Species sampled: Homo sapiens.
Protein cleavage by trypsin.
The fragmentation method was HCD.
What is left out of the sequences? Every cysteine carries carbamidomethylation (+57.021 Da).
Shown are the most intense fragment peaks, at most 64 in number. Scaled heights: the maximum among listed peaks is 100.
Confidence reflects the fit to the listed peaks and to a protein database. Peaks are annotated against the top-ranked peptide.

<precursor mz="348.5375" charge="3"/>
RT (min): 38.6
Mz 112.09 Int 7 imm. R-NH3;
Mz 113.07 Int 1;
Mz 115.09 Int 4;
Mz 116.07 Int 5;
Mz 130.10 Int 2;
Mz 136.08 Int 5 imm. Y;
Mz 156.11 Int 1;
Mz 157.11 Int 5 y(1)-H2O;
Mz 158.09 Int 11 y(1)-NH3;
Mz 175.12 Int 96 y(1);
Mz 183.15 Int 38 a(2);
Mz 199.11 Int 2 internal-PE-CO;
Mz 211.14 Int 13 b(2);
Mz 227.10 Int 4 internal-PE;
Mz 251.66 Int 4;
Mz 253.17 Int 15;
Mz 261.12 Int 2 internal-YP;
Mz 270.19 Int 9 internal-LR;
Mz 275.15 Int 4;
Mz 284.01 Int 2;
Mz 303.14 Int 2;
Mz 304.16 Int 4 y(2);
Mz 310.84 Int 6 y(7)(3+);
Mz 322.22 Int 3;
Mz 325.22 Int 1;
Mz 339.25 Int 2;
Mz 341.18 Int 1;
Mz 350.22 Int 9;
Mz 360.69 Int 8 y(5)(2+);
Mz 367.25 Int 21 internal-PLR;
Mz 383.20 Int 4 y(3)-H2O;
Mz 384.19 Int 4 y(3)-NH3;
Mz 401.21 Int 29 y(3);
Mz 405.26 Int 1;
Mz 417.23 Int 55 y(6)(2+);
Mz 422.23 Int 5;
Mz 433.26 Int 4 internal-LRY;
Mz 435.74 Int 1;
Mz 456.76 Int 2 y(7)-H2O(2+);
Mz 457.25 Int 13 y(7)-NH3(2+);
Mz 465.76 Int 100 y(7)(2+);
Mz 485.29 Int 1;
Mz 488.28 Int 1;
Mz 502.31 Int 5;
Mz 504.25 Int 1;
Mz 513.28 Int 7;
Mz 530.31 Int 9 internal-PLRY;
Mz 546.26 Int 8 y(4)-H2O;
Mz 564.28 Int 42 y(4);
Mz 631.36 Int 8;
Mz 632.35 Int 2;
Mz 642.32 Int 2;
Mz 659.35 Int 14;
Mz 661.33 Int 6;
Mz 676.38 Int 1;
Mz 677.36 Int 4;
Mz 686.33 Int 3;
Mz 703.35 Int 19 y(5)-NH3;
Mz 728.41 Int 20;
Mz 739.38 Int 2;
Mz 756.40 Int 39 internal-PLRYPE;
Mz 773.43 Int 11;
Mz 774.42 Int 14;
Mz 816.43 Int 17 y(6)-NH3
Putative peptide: LPLRYPER (99%)
PTMs: none
Elemental formula: C48H78N14O12
Monoisotopic mass: 1042.5924 Da
Order not fixed by the main ion series: none